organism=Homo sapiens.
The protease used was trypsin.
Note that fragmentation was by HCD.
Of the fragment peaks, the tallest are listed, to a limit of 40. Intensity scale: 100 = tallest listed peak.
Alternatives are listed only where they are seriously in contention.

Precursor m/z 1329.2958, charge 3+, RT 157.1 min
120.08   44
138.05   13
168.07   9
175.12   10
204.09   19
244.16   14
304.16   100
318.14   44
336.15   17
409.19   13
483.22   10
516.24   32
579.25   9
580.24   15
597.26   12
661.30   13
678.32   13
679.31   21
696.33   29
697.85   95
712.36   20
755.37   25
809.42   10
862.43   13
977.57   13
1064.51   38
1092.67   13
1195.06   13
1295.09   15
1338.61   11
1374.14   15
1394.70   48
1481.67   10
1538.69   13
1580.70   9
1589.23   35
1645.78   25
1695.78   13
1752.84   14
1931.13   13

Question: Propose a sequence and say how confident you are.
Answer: STFFNVLTNSQASAENFPFC[+57.0215]TIDPNESRVPVPDER
Probability correct: 99%

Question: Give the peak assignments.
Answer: 304.16 y2, 697.85 y12++, 1394.70 y12, 318.14 b3-H2O, 120.08 imm F, 1064.51 y18++, 1589.23 y28++, 516.24 y4, 696.33 b6, 1645.78 y29++, 755.37 y13++, 679.31 b6-NH3, 712.36 y6, 336.15 b3, 580.24 b5-NH3, 1295.09 y22++, 1374.14 y24++, 409.19 int. FFN, 862.43 y15++, 678.32 b6-H2O, 1538.69 y27++, 1195.06 y20++, 597.26 b5, 1338.61 y23++, 1481.67 y26++, 175.12 y1, 809.42 b7, 483.22 b4, 579.25 b5-H2O, 1580.70 b15-NH3

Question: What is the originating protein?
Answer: Obg-like ATPase 1 (OLA1, Q9NTK5), residues 36 to 70.

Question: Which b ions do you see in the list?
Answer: b3, b4, b5, b6 and b7.

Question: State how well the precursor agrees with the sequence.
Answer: A theoretical m/z of 1329.2936 puts the error at +1.7 ppm.